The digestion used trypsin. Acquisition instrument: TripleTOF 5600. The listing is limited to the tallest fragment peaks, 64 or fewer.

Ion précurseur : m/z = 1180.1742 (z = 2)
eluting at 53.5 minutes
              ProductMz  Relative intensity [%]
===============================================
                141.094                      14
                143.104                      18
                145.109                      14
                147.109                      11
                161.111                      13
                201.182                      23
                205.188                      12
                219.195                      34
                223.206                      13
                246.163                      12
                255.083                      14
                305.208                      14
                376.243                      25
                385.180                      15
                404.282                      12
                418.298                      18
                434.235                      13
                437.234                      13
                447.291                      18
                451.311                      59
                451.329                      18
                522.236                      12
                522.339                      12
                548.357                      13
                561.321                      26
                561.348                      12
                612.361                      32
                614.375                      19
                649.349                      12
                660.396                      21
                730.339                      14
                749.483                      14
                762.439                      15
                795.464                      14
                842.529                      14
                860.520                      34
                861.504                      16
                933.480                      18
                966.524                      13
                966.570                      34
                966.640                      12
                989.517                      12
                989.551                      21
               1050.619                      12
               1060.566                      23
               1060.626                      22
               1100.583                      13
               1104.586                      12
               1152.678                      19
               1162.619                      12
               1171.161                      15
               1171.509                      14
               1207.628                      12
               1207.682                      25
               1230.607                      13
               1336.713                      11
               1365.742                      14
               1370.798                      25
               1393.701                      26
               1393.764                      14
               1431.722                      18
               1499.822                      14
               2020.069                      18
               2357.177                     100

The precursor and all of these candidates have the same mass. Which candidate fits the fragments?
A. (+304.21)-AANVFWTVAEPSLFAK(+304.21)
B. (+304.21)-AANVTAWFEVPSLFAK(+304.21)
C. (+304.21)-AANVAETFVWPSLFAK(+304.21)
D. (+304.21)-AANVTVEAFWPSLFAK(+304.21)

Choice D, (+304.21)-AANVTVEAFWPSLFAK(+304.21).

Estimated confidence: 0.99
Identified fragments: 451.31 is y1+, 1152.68 is y7+, 1370.80 is y9+, 1499.82 is y10+, 376.24 is b1+, 447.29 is b2+, 561.32 is b3+, 660.40 is b4+, 860.52 is b6+, 989.55 is b7+, 1207.68 is b9+, 1393.76 is b10+, 1365.74 is a10+, 1171.16 is prec-H2O++